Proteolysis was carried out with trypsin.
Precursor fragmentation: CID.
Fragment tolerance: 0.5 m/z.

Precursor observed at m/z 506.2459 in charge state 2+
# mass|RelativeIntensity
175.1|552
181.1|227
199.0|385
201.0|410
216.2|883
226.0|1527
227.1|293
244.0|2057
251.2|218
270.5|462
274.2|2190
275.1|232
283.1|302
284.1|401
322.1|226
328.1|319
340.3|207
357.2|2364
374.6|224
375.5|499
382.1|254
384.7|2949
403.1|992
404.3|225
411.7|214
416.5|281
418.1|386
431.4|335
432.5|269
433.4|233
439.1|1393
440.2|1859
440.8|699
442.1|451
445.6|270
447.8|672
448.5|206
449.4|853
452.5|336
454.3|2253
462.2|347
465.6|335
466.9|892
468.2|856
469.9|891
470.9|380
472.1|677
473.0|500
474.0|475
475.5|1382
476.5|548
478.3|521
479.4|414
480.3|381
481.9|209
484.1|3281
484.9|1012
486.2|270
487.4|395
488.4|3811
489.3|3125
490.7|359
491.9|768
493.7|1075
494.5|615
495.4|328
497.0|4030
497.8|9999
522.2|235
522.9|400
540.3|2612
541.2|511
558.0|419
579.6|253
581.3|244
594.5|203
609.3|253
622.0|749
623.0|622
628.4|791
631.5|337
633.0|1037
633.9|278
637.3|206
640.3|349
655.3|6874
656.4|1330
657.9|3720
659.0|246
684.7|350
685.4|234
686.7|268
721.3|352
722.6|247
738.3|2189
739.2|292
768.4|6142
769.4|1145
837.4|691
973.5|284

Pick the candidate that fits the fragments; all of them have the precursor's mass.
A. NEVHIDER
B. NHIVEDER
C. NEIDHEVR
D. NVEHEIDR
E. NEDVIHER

Which one? C, NEIDHEVR. Number of matched b and y ions: 7 for A, 4 for B, 16 for C, 7 for D and 7 for E.

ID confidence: secure
Matched peaks:
- y1, 175.1
- a2, 216.2
- b2-18, 226.0
- b2, 244.0
- y2, 274.2
- b3, 357.2
- y6^2, 384.7
- y3, 403.1
- y3 13C, 404.3
- y7-18^2, 440.2
- y7^2, 449.4
- b4-18, 454.3
- b4, 472.1
- prec-18^2, 497.0
- y4-18, 522.2
- y4, 540.3
- y4 13C, 541.2
- b5, 609.3
- y5-18, 637.3
- y5, 655.3
- y5 13C, 656.4
- b6-17, 721.3
- b6, 738.3
- b6 13C, 739.2
- y6, 768.4
- y6 13C, 769.4
- b7, 837.4